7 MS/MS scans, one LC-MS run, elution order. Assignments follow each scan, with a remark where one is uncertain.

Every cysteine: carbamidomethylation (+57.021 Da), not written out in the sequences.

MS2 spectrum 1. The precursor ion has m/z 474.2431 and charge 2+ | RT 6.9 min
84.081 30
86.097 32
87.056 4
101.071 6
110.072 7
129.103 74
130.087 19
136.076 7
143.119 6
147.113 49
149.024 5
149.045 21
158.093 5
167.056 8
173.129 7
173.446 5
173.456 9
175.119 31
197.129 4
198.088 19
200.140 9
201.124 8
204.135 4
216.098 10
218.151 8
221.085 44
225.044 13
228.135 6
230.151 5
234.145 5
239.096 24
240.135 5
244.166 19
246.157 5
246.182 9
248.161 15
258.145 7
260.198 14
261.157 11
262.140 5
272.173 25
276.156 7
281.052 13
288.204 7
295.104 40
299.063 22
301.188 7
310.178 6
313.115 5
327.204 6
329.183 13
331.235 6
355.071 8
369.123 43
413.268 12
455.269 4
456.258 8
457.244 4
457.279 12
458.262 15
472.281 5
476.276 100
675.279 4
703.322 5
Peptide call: not identified
Measured neutral mass: 946.472 Da

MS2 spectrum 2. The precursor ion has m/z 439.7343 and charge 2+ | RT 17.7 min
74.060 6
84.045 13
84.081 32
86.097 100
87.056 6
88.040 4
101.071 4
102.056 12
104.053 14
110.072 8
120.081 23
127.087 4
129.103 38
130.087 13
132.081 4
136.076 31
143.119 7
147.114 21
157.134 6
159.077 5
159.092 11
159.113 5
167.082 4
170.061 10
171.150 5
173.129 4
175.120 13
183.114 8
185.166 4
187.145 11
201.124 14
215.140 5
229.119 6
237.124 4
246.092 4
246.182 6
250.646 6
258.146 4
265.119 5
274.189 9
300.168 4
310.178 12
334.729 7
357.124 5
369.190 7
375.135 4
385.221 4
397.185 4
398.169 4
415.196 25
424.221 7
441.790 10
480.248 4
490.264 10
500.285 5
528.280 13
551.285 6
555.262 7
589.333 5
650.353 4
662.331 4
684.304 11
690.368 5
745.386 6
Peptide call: EVVAFGEK - more likely than not, 75%; something else - less likely, 25%
Measured neutral mass: 877.454 Da
Assigned peaks:
84.05,imm. E-H2O
84.08,imm. K-NH3
102.06,a1
120.08,imm. F
129.10,y1-H2O
130.09,y1-NH3
147.11,y1
201.12,a2
229.12,b2
258.15,y2-H2O
310.18,b3-H2O
480.25,y4
528.28,b5-H2O
551.29,y5
650.35,y6

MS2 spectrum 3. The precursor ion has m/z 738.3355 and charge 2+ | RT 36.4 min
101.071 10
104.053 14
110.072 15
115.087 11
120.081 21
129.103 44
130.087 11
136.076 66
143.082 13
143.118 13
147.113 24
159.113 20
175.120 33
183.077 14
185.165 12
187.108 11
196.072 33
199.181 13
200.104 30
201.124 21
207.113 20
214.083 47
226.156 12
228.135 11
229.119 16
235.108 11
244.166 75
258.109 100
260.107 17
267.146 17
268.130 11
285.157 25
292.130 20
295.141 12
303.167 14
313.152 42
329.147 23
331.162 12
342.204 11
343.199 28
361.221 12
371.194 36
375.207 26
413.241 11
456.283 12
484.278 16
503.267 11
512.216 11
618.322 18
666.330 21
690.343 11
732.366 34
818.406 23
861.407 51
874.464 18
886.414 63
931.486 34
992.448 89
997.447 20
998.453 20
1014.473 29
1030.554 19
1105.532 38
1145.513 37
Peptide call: unassigned
Measured neutral mass: 1474.656 Da
Several fragments fit a peptide of similar m/z: AADLLMENGAESVR (2+), giving b2 143.08, y1 175.12, b3 258.11, y3 361.22, b4 371.19, b5 484.28, y6 618.32, y7 732.37, y8 861.41, y9 992.45, y10 1105.53

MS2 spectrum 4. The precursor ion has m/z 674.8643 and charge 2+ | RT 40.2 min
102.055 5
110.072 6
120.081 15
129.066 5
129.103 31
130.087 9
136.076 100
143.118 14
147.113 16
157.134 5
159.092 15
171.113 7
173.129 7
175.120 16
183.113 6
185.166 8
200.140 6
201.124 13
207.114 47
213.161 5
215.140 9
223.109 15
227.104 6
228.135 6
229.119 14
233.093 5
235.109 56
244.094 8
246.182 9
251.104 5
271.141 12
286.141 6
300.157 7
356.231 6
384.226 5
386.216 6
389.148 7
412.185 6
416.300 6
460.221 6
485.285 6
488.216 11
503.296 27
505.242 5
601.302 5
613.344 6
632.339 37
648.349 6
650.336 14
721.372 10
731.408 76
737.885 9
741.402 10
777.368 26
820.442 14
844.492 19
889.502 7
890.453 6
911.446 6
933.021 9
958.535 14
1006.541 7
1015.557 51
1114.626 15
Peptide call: unidentified
Measured neutral mass: 1347.714 Da

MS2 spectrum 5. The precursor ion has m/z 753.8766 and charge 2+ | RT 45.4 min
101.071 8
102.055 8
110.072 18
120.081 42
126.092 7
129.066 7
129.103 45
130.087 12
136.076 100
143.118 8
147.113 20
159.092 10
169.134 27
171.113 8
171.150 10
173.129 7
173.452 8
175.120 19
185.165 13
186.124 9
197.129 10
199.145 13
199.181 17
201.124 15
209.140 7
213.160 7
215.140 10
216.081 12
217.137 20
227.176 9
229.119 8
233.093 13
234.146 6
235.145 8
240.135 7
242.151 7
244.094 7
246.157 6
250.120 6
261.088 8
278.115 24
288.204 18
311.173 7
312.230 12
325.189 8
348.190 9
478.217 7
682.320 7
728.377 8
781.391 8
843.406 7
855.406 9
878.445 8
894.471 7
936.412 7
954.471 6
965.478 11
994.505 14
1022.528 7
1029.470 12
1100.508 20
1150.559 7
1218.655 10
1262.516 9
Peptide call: GALDSGATVINETMK - about even, 50%; something else - about even, 50%
Measured neutral mass: 1505.739 Da
Assigned peaks:
101.07,a2
102.06,imm. E
129.07,b2
129.10,y1-H2O
130.09,y1-NH3
147.11,y1
242.15,b3
1150.56,y11

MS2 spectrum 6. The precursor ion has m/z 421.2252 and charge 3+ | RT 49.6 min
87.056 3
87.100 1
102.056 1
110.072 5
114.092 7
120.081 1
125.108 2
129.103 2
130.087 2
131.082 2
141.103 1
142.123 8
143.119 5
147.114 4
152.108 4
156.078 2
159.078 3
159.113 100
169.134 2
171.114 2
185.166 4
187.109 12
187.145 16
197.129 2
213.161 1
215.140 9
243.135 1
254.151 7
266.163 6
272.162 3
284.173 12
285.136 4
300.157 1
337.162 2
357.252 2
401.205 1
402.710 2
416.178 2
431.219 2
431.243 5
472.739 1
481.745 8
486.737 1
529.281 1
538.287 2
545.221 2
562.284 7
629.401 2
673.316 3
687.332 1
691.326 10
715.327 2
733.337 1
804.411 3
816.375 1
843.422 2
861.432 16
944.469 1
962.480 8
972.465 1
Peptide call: SVLTGLEMFHK - almost certain, 99%
Calculated monoisotopic mass: 1260.6536 Da | Precursor error: +0.1 ppm | Measured neutral mass: 1260.654 Da
Assigned peaks:
102.06,imm. E
110.07,imm. H
120.08,imm. F
129.10,y1-H2O
130.09,y1-NH3
131.08,internal TG-CO
143.12,internal GL-CO
147.11,y1
159.08,internal TG
159.11,a2
171.11,internal GL
185.17,internal VL-CO
187.11,b2
187.15,internal LT-CO
197.13,internal LT-H2O
213.16,internal VL
215.14,internal LT
243.14,internal LE
254.15,internal LTG-H2O
266.16,y2-H2O
272.16,internal LTG
284.17,y2
285.14,internal FH
300.16,internal GLE
337.16,y5-H2O++
401.21,internal TGLE
402.71,y6++
416.18,internal MFH
431.22,y7++
431.24,y3
472.74,y8-H2O++
481.75,y8++
529.28,y9-H2O++
538.29,y9++
545.22,internal EMFH
562.28,y4
673.32,y5-H2O
691.33,y5
804.41,y6
843.42,y7-H2O
861.43,y7
944.47,y8-H2O
962.48,y8

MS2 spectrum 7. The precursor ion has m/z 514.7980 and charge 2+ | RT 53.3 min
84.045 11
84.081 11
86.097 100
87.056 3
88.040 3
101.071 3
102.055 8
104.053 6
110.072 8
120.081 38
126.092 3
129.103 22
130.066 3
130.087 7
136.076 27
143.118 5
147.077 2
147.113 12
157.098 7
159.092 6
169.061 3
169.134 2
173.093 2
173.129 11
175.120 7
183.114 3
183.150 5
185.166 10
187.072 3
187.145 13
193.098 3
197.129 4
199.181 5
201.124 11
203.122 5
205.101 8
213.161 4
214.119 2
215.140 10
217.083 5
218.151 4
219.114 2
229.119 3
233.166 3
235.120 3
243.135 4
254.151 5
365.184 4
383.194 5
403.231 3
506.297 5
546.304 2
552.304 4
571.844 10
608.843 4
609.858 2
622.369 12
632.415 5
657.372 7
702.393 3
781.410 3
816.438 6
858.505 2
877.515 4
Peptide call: no peptide assigned
Measured neutral mass: 1027.581 Da

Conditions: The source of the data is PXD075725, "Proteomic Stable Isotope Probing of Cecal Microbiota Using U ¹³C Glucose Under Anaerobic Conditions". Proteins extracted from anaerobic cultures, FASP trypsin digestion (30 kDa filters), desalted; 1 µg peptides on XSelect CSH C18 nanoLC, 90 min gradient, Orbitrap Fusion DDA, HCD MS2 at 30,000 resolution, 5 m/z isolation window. Sample details: organism: mouse cecal microbiota; treatment: 100% U-13C glucose labelling; medium: deoxygenated M9 medium with 0.3 g/L sodium thioglycolate; setting: anaerobic incubation. Proteins were digested with trypsin. The instrument was Orbitrap Fusion Lumos, and the fragmentation method was HCD.